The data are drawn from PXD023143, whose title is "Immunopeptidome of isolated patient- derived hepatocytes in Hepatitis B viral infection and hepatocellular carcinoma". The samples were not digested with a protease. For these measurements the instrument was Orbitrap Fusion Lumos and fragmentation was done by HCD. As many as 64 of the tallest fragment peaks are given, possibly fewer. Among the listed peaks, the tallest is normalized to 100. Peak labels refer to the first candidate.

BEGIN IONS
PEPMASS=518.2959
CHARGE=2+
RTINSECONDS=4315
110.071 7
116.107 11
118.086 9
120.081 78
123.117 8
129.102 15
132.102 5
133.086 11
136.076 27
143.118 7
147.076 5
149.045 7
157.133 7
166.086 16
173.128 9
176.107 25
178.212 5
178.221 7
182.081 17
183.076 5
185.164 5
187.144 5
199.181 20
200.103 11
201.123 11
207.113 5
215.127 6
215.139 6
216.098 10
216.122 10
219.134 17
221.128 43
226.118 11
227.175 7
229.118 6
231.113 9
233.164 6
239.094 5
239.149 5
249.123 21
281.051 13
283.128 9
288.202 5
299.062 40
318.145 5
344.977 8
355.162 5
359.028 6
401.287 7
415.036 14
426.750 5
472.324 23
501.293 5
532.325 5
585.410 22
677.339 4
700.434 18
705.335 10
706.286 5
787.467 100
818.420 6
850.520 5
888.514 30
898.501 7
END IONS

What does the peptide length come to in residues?
9 residues.

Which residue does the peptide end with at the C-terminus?
Leucine or isoleucine (L/I)

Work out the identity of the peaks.
mz,ion
132.10,y(1) +L
288.20,y(2) +R
401.29,y(3) +L
472.32,y(4) +A
585.41,y(5) +I
700.43,y(6) +D
787.47,y(7) +S
888.51,y(8) +T
249.12,b(2) +FT
231.11,b(2)-18
318.15,b(3)-18
221.13,a(2)
201.12,int. DI-28
229.12,int. DI
120.08,F immonium

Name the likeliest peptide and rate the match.
FTSDIALRL
Certainty: 99%

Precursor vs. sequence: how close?
Calculation gives m/z 518.2953, hence an error of +1.2 ppm.

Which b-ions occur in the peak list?
b2.

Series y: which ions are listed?
y1, y2, y3, y4, y5, y6, y7 and y8.

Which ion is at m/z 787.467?
The signal at m/z 787.467 corresponds to y(7), namely the last 7 residues (SDIALRL), charge 1+.